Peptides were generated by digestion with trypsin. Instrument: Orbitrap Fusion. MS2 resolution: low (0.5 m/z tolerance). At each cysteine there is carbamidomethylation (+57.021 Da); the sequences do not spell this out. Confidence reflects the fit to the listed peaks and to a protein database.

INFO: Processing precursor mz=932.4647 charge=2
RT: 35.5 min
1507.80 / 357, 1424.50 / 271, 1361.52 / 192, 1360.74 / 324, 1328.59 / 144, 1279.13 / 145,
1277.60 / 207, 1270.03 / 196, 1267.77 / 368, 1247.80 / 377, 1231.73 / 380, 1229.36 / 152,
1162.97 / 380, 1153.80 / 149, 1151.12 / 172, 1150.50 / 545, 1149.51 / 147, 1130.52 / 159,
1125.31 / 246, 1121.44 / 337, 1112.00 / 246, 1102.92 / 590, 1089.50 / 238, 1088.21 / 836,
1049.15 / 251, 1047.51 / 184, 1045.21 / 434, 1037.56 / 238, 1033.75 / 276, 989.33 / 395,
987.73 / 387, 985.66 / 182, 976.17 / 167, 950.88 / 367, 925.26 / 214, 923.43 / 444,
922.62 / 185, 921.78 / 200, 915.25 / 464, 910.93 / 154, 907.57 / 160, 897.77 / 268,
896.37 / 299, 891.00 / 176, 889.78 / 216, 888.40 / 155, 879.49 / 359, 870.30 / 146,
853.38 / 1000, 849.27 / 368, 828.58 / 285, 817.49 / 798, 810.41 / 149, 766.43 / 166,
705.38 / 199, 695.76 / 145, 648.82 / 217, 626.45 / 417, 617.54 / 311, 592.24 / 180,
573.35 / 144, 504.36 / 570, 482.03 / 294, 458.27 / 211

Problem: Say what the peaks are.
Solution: 617.54: y5; 817.49: y7 +TV; 987.73: y9 +GI; 1231.73: y11 +ED; 1360.74: y12 +E; 1507.80: y13 +F; 1047.51: b10; 1247.80: b12 +TV; 1130.52: b11-H2O; 504.36: y4 or b5; 923.43: prec-H2O++

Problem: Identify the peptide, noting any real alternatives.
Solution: ADGIFEEDGITVIDEIK [0.99]

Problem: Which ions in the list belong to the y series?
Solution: y5, y7, y9, y11, y12 and y13.

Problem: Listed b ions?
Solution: b10 and b12.

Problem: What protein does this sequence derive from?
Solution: ATP-dependent helicase (B2M23_10655, A0AAC9W2S0), residues 74 to 90; the same sequence is also encoded elsewhere (other genes: 1).

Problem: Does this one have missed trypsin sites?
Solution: No missed cleavages.